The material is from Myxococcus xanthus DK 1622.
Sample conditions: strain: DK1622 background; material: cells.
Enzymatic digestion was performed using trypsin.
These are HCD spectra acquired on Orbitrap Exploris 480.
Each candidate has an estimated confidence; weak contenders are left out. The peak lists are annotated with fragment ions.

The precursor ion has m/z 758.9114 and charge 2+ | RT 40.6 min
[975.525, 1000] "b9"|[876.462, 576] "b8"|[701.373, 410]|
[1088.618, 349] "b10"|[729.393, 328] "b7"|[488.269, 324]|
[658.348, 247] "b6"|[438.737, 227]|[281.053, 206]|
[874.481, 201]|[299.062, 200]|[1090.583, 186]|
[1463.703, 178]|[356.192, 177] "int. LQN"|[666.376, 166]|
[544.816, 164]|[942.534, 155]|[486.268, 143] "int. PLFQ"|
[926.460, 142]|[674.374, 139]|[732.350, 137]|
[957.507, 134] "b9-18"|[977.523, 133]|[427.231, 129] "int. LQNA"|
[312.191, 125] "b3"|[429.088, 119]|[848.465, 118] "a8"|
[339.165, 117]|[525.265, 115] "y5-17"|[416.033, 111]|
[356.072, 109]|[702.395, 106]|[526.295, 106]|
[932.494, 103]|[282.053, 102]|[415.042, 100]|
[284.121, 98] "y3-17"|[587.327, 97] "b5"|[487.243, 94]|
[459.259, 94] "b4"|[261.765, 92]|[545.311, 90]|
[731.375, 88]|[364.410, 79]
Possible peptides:
  TPLFQAAFVLQNAP, secure
Error: -0.2 ppm; Backbone bonds with an ion: 8 of 13; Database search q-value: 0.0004; Protein match: Non-ribosomal peptide synthetase/polyketide synthase (MXAN_3779, Q1D5W2); Location: 2517-2530; Species: Myxococcus xanthus; Precursor neutral mass: 1515.808 Da; Cleavage: one end was not made by the enzyme